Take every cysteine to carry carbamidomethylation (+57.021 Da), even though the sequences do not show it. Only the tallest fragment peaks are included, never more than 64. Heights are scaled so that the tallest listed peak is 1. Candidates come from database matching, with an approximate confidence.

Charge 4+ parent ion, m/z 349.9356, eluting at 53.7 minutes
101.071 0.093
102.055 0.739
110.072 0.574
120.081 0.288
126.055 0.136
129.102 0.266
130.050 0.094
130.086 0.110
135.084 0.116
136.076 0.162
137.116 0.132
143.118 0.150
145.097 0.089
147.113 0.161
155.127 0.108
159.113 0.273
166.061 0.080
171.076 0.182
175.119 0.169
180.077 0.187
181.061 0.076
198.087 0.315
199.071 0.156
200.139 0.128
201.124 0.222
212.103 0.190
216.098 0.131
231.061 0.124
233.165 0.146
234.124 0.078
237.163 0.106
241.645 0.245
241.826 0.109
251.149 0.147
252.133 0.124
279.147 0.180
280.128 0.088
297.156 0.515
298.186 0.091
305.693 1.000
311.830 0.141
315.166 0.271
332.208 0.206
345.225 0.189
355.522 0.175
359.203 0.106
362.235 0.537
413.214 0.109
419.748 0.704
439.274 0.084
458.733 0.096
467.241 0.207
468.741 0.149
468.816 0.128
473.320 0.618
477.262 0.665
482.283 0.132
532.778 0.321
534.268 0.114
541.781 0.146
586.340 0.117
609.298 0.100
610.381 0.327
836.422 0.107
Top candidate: QSVEN[Deamidated]DIHGLRK
Estimated probability: 99%
Modified residues: deamidation on N5
Chemical formula: C58H97N19O21
Precursor error: +1.9 ppm
Intensity explained: 59%
Cleavages seen: 8 of 11
Protein: Keratin, type I cytoskeletal 18 (KRT18, P05783)
Residues: 176-187
Organism: Homo sapiens
Labelled peaks:
  305.693 y5 2+
  102.055 E immonium
  419.748 y7 2+
  477.262 y8 2+
  473.320 y4
  110.072 H immonium
  362.235 y6 2+
  297.156 b3-H2O
  610.381 y5
  532.778 y9-H2O 2+
  198.087 b2-H2O
  315.166 b3
  129.102 y1-H2O
  147.113 y1
  199.071 b2-NH3
  251.149 int IH
  541.781 y9 2+
  216.098 b2
  200.139 y3-NH3 2+
  231.061 int N[Deamidated]D
  130.086 y1-NH3
  241.826 y6 3+
  237.163 y4 2+
  101.071 a1

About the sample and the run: The sample material stems from Homo sapiens. Digested with trypsin. Dissociation method: HCD.